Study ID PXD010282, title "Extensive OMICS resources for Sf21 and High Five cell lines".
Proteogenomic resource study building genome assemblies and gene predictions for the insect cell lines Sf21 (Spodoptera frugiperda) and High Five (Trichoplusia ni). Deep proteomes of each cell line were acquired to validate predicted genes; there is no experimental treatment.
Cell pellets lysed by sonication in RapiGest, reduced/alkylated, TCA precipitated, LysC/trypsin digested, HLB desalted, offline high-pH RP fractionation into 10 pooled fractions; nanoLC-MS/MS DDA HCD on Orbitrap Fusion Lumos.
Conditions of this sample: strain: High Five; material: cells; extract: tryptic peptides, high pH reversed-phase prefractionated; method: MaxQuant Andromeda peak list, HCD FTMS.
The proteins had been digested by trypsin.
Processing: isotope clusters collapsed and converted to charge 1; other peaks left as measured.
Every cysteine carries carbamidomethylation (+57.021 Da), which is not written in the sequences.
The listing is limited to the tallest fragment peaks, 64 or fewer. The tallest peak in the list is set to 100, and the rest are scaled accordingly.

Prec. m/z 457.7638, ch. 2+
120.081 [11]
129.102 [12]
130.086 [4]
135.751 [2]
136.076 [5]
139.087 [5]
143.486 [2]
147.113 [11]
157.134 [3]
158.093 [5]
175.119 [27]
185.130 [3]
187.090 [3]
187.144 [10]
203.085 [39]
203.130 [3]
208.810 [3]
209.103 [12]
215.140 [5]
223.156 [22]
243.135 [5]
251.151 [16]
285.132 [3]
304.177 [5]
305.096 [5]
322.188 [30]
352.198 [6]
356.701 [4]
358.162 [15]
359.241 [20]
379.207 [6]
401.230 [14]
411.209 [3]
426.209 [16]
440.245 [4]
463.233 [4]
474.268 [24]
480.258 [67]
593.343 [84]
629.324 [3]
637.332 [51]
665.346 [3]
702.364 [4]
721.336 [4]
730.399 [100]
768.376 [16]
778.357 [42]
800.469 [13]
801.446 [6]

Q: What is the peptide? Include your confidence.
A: LAHITGFR (99%)

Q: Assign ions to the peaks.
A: immonium F = 120.08, a2 = 157.13, y1-NH3 = 158.09, y1 = 175.12, b2 = 185.13, int. IT-CO = 187.14, int. AH = 209.10, int. IT = 215.14, int. HI-CO = 223.16, int. HI = 251.15, b3-H2O = 304.18, b3 = 322.19, int. HIT = 352.20, y6-H2O²⁺ = 356.70, y3 = 379.21, y7²⁺ = 401.23, y4-NH3 = 463.23, y4 = 480.26, b6 = 593.34, y6 = 730.40, y7 = 801.45

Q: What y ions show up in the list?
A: y1, y3, y4, y6 and y7.

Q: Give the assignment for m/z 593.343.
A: The m/z 593.343 peak is b6, meaning the first 6 residues (LAHITG), charge 1+.